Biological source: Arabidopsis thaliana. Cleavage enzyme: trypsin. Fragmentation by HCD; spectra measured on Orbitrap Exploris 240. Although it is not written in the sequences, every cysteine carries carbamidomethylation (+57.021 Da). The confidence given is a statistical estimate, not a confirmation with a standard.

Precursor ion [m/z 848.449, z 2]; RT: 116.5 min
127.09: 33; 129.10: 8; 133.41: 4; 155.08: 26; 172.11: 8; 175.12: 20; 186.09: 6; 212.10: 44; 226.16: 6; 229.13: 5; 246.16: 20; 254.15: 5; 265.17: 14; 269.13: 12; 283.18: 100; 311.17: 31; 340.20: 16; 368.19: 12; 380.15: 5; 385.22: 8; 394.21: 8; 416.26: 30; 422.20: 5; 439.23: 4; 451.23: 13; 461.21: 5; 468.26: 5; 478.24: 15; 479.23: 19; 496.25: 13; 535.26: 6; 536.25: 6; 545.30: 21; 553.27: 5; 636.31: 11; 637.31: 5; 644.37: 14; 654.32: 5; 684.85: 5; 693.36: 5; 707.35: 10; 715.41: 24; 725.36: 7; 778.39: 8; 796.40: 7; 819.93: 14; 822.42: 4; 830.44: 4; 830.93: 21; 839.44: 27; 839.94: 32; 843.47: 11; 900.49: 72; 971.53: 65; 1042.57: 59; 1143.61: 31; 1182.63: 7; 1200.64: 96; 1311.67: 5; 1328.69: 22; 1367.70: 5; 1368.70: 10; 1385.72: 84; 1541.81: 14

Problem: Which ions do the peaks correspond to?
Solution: {"a2": 127.09, "b2": 155.08, "y1": 175.12, "GQ internal": 186.09, "b3": 212.10, "y2-NH3": 229.13, "y2": 246.16, "PGV internal": 254.15, "a4": 283.18, "b4": 311.17, "a5": 340.20, "b5": 368.19, "y4": 416.26, "PGVGQ internal": 439.23, "b6-H2O": 478.24, "b6-NH3": 479.23, "b6": 496.25, "b7-H2O": 535.26, "b7-NH3": 536.25, "y5": 545.30, "b7": 553.27, "b8-H2O": 636.31, "y6": 644.37, "b8": 654.32, "y15-NH3++": 684.85, "y15++": 693.36, "b9-H2O": 707.35, "y7": 715.41, "b9": 725.36, "b10-H2O": 778.39, "b10": 796.40, "y18++": 819.93, "precursor-H2O++": 839.44, "precursor-H2O++ iso1": 839.94, "y8": 843.47, "y9": 900.49, "y10": 971.53, "y11": 1042.57, "y12": 1143.61, "y13-H2O": 1182.63, "y13": 1200.64, "y14-NH3": 1311.67, "y14": 1328.69, "y15-H2O": 1367.70, "y15-NH3": 1368.70, "y15": 1385.72, "y17": 1541.81}

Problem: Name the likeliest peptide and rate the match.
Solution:
* GPGVGQGTAAGQAVEGIAR - confident

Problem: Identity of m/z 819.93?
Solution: The peak at m/z 819.93 belongs to y18++, i.e. the last 18 residues (PGVGQGTAAGQAVEGIAR), charge 2+.

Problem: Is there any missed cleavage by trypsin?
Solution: No site was missed.